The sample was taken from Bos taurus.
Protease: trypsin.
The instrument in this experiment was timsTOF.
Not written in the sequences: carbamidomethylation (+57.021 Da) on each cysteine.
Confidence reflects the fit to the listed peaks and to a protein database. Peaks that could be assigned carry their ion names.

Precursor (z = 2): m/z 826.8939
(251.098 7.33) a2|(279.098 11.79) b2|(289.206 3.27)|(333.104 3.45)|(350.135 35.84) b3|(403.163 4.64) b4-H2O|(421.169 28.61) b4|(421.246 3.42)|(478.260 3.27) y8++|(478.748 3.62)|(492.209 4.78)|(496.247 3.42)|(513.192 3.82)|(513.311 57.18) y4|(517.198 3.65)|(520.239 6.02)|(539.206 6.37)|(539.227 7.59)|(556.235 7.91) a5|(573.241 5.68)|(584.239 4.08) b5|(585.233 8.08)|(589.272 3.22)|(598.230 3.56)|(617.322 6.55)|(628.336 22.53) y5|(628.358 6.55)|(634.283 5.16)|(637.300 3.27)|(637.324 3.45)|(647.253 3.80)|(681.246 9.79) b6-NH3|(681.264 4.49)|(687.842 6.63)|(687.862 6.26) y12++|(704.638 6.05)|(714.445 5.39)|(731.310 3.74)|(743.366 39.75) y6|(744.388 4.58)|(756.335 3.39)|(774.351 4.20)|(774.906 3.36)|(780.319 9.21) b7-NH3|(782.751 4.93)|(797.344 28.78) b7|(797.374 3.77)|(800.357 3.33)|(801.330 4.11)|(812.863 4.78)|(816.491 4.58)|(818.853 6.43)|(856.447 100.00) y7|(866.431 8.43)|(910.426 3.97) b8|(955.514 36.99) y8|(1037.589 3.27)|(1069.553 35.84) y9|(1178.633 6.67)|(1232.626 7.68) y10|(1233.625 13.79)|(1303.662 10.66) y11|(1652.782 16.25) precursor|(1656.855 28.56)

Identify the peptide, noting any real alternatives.
DYAAYNVLDDPQLR - almost certain

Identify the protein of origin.
Glutaredoxin-related protein 5, mitochondrial (GLRX5, A6QLZ6), residues 85 to 98.

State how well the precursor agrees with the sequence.
The computed m/z is 826.8994; the error is therefore -6.6 ppm.